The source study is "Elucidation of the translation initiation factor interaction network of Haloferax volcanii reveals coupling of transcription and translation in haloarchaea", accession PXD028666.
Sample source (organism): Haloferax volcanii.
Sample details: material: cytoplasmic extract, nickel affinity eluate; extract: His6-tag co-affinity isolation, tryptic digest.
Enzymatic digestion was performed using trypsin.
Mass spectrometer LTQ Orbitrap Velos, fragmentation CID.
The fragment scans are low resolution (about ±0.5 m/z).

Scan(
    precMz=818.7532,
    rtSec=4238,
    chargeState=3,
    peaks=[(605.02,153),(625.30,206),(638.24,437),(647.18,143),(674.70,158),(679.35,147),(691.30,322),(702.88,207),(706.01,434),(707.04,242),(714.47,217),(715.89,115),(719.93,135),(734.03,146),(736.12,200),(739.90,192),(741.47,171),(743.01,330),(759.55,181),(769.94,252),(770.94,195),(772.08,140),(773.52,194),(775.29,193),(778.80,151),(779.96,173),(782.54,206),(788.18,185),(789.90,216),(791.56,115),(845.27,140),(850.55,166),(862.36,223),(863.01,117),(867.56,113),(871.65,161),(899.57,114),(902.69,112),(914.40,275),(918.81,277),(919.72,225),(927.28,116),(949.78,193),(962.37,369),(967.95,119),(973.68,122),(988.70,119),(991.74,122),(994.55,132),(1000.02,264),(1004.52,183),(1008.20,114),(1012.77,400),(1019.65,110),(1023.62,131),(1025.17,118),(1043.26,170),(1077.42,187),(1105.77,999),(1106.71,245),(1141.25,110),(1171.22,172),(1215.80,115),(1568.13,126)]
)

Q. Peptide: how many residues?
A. 23 amino acid residues.

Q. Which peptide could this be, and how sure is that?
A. IMGETSIQIASDHASEAATLPRR (prob. 99%)

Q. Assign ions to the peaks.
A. 605.02 y_11^2+ | 706.01 y_13^2+ +SD | 741.47 y_14^2+ +A | 918.81 y_17^2+ +IQI | 962.37 y_18^2+ +S | 1012.77 y_19^2+ +T | 1077.42 y_20^2+ +E | 1105.77 y_21^2+ +G | 1171.22 y_22^2+ +M | 973.68 b_9 | 871.65 b_17^2+ | 862.36 y_16^2+ or b_17-H2O^2+

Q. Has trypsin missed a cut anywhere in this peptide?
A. 1, namely after R22.

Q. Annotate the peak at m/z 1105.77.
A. At m/z 1105.77 the ion is y_21^2+, which denotes the last 21 residues (GETSIQIASDHASEAATLPRR), charge 2+.